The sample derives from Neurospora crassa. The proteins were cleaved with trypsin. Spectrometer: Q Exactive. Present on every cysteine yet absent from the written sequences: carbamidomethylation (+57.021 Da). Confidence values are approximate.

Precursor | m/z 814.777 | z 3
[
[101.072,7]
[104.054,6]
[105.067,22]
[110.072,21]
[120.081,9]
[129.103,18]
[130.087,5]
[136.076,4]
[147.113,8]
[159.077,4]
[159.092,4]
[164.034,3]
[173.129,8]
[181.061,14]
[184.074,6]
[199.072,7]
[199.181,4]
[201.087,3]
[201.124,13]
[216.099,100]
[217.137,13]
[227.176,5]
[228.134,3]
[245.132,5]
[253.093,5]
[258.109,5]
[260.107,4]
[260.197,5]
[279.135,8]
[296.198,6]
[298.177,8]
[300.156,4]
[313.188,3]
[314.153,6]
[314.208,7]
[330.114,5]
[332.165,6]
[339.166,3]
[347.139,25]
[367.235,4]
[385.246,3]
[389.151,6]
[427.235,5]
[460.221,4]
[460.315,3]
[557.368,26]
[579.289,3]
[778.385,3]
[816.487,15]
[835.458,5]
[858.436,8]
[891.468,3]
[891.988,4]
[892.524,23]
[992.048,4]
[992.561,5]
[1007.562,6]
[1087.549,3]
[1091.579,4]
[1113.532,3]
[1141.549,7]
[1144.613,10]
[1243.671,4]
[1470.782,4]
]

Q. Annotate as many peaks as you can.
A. y1+ +K 147.11, y2+ +L 260.20, y4+ +SI 460.32, y5+ +P 557.37, y8+ +PTH 892.52, y9+ +D 1007.56, y10+ +H 1144.61, y11+ +V 1243.67, y14+ +GGL 1470.78, y16++ +AQ 835.46, y17++ +L 891.99, y19++ +SI 992.05, b2+ +SQ 216.10, b3+ +M 347.14, b4+ +I 460.22, y1-H2O+ 129.10, y1-NH3+ 130.09, b2-NH3+ 199.07, b3-NH3+ 330.11, int(IS-CO) 173.13, int(IL-CO) 199.18, int(IS) 201.12, int(MI-CO) 217.14, int(IL) 227.18, int(GGL) 228.13, int(MI) 245.13, int(HD) 253.09, int(QM) 260.11, int(ISI-H2O) 296.20, int(PSI) 298.18, int(LAQ) 313.19, int(MIS-H2O) 314.15, int(ISI) 314.21, int(MIS) 332.17, int(SILA) 385.25, Q immonium 101.07, M immonium 104.05, H immonium 110.07

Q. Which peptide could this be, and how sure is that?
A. SQMISILAQGGLVHDPTHPSILK
Confidence in the match: 0.99

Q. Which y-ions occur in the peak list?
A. y1, y2, y4, y5, y8, y9, y10, y11, y14, y16, y17 and y19.